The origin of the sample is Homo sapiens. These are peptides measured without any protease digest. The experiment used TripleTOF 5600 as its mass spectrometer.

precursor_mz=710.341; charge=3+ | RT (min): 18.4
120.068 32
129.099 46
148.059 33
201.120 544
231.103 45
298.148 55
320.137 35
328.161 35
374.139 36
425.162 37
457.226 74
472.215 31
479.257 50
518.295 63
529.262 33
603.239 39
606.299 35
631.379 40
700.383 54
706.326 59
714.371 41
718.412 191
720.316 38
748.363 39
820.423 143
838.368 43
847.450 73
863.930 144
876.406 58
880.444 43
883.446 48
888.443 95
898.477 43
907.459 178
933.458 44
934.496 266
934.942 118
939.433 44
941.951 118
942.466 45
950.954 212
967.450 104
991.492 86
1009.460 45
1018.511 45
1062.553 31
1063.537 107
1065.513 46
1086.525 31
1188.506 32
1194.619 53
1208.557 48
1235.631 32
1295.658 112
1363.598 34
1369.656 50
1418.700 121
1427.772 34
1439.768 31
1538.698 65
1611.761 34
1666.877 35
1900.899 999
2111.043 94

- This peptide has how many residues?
  19 residues.

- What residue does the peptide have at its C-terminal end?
  Glutamate [E].

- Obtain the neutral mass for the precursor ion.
  2128.001 Da [(m/z − 1.00728) × 3].

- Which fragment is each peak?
  148.059 (y1); 201.120 (a2); 298.148 (b3-H2O); 472.215 (b5-H2O); 518.295 (y4); 631.379 (y5); 700.383 (y6-H2O); 706.326 (b13++); 718.412 (y6); 820.423 (y14++); 847.450 (y7); 863.930 (y15++); 907.459 (y16++); 934.496 (y8); 934.942 (b17++); 941.951 (y17-H2O++); 942.466 (y17-NH3++); 950.954 (y17++); 991.492 (b18++); 1063.537 (y9); 1194.619 (y10); 1295.658 (y11); 1611.761 (b15); 1900.899 (y17)

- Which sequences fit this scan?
  DISSSTSRTMESESLRTLE
Conf.: 99%